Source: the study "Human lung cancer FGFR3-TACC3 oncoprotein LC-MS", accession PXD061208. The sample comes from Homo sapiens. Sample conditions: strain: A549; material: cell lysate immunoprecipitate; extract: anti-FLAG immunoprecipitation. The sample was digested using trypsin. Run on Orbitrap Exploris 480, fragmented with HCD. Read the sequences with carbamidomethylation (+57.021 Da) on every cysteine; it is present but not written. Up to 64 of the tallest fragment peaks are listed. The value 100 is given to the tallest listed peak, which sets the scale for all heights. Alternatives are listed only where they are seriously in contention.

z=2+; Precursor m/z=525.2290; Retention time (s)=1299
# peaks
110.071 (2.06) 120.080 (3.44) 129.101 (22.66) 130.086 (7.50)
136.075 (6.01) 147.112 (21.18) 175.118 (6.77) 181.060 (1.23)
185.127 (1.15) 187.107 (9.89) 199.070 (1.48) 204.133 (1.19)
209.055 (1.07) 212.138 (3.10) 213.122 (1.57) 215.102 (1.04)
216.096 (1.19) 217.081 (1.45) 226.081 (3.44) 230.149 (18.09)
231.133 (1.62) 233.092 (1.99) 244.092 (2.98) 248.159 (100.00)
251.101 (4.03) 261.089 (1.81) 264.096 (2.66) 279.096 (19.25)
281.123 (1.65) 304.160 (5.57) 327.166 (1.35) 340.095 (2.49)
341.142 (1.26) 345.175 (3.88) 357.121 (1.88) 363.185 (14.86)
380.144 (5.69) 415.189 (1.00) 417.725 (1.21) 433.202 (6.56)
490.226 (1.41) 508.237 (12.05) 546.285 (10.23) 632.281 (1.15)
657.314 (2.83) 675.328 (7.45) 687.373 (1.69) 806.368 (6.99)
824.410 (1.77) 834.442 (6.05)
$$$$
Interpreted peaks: y1 (175.118), y2 (304.160), y3 (433.202), y4 (546.285), y5 (675.328), y6 (806.368), b2 (244.092), y3-H2O (415.189), y5-H2O (657.314), b2-H2O (226.081), b3-H2O (357.121), a2 (216.096)
First choice: ENMEIEER
Match confidence: 0.99
Precursor mass error: -5.8 ppm
Explained intensity: 16%
Cleavages seen: 6 of 7
Species: Homo sapiens
Order not fixed by the main ion series: E1-N2